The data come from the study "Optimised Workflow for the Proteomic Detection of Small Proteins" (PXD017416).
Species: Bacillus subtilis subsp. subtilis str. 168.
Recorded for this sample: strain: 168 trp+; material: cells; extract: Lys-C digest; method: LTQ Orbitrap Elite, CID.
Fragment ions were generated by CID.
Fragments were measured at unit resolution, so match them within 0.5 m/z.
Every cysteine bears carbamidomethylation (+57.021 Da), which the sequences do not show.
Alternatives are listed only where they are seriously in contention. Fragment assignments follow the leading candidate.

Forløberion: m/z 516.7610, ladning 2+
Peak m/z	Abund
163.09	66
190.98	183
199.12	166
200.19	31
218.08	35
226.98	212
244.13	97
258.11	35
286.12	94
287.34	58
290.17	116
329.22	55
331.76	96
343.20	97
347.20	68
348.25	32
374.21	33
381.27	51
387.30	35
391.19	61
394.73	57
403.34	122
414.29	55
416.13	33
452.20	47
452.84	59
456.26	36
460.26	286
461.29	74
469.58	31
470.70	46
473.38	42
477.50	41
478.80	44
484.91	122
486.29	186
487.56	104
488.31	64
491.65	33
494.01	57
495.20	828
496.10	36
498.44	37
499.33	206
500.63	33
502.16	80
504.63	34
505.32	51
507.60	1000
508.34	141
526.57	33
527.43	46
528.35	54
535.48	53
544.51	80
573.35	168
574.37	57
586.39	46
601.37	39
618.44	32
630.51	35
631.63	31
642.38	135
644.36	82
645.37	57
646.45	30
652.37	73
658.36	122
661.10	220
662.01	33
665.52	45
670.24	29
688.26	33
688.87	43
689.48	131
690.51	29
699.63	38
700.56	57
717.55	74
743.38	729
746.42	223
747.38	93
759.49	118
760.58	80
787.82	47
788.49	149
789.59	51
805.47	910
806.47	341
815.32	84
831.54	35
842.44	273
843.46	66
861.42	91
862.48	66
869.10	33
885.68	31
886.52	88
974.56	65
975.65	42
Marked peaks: 163.09 is a1; 190.98 is b1; 218.08 is y2; 290.17 is b2; 381.27 is y3; 391.19 is b3; 505.32 is b4; 507.60 is prec-H2O(2+); 528.35 is y4; 642.38 is y5; 652.37 is b5; 743.38 is y6; 815.32 is b6; 842.44 is y7; 843.46 is y7 13C; 886.52 is b7
Possible identities:
  (carb)-FVTNFYAK, probable, 90%
Monoisotopic mass: 1031.5076 Da
Error: -0.2 ppm
Bond coverage: 7 of 7
From protein: Nicotinate phosphoribosyltransferase (pncB, O32090)
Protein positions: 407-414
Neutral mass: 1031.507 Da
Stretches of unproven order: none